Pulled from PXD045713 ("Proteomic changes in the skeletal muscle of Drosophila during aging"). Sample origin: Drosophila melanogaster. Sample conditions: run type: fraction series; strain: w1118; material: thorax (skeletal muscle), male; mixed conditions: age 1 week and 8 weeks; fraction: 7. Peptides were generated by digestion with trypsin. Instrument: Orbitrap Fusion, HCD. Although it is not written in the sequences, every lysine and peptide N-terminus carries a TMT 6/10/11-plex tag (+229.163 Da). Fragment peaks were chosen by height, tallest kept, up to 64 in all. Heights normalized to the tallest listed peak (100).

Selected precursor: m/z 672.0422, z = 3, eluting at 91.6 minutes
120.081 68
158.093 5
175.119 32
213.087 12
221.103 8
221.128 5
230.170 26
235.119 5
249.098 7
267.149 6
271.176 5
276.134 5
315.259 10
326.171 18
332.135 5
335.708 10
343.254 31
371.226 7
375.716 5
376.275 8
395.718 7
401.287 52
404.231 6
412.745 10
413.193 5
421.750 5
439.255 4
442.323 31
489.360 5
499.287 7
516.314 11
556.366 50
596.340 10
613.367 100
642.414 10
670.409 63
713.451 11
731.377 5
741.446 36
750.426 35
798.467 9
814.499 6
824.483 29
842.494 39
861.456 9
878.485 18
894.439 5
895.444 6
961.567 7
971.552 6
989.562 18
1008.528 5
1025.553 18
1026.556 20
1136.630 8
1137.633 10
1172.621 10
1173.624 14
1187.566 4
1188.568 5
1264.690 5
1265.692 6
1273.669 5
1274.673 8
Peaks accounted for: 175.119 (y1 +R), 401.287 (y3 +LI), 516.314 (y4 +D), 613.367 (y5 +P), 750.426 (y6 +H), 375.716 (y6++), 878.485 (y7 +Q), 1025.553 (y8 +F), 1172.621 (y9 +F), 1273.669 (y10 +T), 343.254 (b1 +L), 442.323 (b2 +V), 556.366 (b3 +N), 670.409 (b4 +N), 741.446 (b5 +A), 842.494 (b6 +T), 989.562 (b7 +F), 1136.630 (b8 +F), 1264.690 (b9 +Q), 158.093 (y1-NH3), 271.176 (y2-NH3), 499.287 (y4-NH3), 596.340 (y5-NH3), 861.456 (y7-NH3), 1008.528 (y8-NH3), 824.483 (b6-H2O), 971.552 (b7-H2O), 315.259 (a1), 642.414 (a4), 713.451 (a5), 814.499 (a6), 961.567 (a7), 213.087 (int(PD)), 235.119 (int(HP)), 276.134 (int(FQ)), 326.171 (int(PDL)), 413.193 (int(FQH)), 439.255 (int(PDLI)), 120.081 (imm F), 230.170 (cleaved tag), 1026.556 (y8 13C), 1137.633 (b8 13C), 1265.692 (b9 13C)
Best hit: LVNNATFFQHPDLIR [firm]
Modifications: only the fixed ones; Share of listed intensity explained: 86%; Measured neutral mass: 2013.105 Da; Residues the ladder does not order: none